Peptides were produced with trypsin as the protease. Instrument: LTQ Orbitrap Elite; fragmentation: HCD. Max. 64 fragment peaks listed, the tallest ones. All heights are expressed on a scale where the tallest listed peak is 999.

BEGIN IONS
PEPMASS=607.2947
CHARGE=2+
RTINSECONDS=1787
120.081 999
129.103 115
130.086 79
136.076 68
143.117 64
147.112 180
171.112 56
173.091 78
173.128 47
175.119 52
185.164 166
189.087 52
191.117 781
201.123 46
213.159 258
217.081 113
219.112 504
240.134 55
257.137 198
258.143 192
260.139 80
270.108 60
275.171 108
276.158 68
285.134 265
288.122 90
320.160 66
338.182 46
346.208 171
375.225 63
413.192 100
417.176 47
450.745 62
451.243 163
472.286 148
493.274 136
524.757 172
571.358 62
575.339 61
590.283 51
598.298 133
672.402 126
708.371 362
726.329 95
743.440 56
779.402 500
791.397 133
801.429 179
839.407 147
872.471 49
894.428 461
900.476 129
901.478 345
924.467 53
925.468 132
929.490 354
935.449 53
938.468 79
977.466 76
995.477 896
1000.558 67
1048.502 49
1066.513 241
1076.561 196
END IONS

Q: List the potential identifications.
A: FATDATNFAQK
Confidence in the match: 0.99

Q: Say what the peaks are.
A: immonium F at 120.081, y1-H2O at 129.103, y1-NH3 at 130.086, y1 at 147.112, int(AT) at 173.091, int(TD-CO) at 189.087, a2 at 191.117, int(TD) at 217.081, b2 at 219.112, y2-NH3 at 258.143, y2 at 275.171, b3 at 320.160, y3 at 346.208, b4-H2O at 417.176, y4 at 493.274, y10-H2O++ at 524.757, y6 at 708.371, y7 at 779.402, y8 at 894.428, y9-H2O at 977.466, y9 at 995.477, y10-H2O at 1048.502, y10 at 1066.513

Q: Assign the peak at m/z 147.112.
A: The identity of the m/z 147.112 peak is y1: the last residue (K), charge 1+.

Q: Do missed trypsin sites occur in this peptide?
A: It has none.

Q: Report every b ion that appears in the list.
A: b2 and b3.

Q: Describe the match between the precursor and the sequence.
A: Taking 607.2960 as the calculated m/z, the error equals -2.2 ppm.